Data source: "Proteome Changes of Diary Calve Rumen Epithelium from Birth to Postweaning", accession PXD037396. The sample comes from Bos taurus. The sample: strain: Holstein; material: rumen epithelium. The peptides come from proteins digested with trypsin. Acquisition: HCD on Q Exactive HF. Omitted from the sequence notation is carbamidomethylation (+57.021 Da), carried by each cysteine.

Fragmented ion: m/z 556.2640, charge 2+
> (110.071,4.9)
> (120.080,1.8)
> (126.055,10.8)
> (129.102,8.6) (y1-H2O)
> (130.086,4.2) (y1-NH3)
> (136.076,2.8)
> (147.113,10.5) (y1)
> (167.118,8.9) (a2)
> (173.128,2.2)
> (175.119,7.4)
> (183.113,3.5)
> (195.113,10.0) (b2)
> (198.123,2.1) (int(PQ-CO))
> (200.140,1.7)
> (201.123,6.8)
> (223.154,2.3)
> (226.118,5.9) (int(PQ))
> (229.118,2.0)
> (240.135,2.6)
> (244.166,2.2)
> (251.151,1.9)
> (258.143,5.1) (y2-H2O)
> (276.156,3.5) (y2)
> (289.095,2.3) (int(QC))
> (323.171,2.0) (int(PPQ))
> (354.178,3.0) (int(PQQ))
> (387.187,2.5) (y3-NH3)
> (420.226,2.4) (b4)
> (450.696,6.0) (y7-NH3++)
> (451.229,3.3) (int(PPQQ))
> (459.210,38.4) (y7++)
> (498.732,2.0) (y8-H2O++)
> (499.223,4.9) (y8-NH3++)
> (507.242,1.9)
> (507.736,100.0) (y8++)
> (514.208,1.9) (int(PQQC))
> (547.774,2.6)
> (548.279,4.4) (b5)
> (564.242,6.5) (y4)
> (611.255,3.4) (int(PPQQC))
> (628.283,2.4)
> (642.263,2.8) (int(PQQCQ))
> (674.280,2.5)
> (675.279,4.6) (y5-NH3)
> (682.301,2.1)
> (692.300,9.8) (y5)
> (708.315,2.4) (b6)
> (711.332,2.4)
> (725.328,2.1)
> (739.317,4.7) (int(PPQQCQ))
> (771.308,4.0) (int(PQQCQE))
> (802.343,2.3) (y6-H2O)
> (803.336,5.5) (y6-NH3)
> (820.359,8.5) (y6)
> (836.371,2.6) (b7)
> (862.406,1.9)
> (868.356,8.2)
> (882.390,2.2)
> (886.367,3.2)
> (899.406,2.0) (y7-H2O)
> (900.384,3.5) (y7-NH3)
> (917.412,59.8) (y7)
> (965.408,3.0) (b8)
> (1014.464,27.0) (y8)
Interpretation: PPPQQCQEK
P(correct): 99%
Mods: only the fixed ones
Calculated mass: 1110.5128 Da
Precursor error: +0.6 ppm
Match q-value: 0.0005
Precursor neutral mass: 1110.513 Da